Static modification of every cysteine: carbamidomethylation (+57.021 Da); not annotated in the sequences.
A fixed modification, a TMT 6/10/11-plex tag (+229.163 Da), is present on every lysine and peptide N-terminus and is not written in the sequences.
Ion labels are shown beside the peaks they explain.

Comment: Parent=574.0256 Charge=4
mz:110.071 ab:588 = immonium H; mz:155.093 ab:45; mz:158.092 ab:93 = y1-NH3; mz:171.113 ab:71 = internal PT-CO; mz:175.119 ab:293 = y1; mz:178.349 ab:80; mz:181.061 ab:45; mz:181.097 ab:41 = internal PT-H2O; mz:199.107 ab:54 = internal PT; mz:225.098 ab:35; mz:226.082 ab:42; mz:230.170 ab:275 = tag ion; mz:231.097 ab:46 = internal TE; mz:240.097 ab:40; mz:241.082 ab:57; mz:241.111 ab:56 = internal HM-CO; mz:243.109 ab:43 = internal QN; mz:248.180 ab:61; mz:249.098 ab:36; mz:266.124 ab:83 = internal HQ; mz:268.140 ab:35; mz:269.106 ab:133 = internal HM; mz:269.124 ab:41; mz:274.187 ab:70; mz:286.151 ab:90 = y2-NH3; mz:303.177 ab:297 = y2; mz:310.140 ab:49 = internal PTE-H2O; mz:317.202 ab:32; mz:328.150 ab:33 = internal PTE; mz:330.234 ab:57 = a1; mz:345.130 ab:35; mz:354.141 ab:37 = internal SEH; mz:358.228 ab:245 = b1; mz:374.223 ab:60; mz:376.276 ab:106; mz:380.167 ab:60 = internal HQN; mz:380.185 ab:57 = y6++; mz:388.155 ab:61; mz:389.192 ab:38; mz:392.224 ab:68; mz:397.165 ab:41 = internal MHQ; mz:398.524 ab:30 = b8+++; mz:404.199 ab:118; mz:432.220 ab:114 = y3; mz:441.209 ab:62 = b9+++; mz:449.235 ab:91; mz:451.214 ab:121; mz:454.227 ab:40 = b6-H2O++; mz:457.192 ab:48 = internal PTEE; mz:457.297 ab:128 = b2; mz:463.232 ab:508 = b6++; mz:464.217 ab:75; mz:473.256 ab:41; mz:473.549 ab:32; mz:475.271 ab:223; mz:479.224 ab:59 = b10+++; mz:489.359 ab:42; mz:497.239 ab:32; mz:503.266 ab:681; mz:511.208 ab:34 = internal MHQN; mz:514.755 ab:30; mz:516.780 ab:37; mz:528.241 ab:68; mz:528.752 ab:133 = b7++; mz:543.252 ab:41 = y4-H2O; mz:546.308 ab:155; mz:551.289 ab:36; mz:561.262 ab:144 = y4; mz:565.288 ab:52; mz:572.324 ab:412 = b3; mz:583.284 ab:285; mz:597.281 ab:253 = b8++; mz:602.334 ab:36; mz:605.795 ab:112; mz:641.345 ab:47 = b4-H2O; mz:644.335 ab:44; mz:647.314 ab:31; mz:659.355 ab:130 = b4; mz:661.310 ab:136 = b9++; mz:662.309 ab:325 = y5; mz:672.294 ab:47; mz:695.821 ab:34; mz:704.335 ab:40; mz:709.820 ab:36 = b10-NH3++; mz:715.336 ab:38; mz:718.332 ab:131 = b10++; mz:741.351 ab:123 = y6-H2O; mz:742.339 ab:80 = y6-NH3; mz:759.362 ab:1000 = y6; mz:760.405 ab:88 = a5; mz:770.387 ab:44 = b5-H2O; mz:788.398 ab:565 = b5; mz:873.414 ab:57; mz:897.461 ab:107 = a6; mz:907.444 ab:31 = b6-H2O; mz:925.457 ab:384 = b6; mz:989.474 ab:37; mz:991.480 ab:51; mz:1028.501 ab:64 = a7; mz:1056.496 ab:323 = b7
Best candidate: QVDSEHMHQNVPTEEQR 0.99
Modified residues: only the fixed ones; Elemental formula: C91[13C]4H150N29[15N]O34S; Theoretical neutral mass: 2292.0756 Da; Precursor mass error: -1.0 ppm; Intensity explained: 70%; Bond coverage: 16 of 16; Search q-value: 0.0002; Source protein: Transcriptional regulator ATRX (ATRX, P46100); Residues: 468-484; Residues whose order the peaks leave open: none

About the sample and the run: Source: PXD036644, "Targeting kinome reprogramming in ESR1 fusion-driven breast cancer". The study covers Homo sapiens and Mus musculus. The digest was prepared with trypsin. Run on LTQ Orbitrap, fragmented with HCD.